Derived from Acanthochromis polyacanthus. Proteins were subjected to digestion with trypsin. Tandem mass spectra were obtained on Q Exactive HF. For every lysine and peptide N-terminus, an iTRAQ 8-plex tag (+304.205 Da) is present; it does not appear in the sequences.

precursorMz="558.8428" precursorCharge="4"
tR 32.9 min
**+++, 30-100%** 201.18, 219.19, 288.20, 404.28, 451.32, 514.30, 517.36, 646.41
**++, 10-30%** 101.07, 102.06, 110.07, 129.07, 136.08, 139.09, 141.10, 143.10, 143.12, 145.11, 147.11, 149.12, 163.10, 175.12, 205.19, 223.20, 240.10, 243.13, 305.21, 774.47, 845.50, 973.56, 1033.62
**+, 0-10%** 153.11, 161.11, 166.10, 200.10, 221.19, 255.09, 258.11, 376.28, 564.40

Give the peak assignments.
y1 +R 175.12; y2 +L 288.20; y4 +PE 514.30; y6 +SK 1033.62; b1 +V 404.28; b2 +L 517.36; b3 +E 646.41; b4 +Q 774.47; b5 +A 845.50; b7 +AG 973.56; a1 376.28; int AG 129.07; int QA 200.10; int EQ-H2O 240.10; int LE 243.13; int EQ 258.11; immonium Q 101.07; immonium E 102.06; cleaved tag 305.21

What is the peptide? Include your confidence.
VLEQAAGILSKPELR
Est. probability: 0.99
Lower-ranked matches: none in contention

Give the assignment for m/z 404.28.
The peak at m/z 404.28 is assigned to b1, which represents the first residue (V), charge 1+.

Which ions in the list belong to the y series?
y1, y2, y4 and y6.

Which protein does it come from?
Saccharopine dehydrogenase-like oxidoreductase (A0A3Q1GJU8), residues 58 to 72.

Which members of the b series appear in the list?
b1, b2, b3, b4, b5 and b7.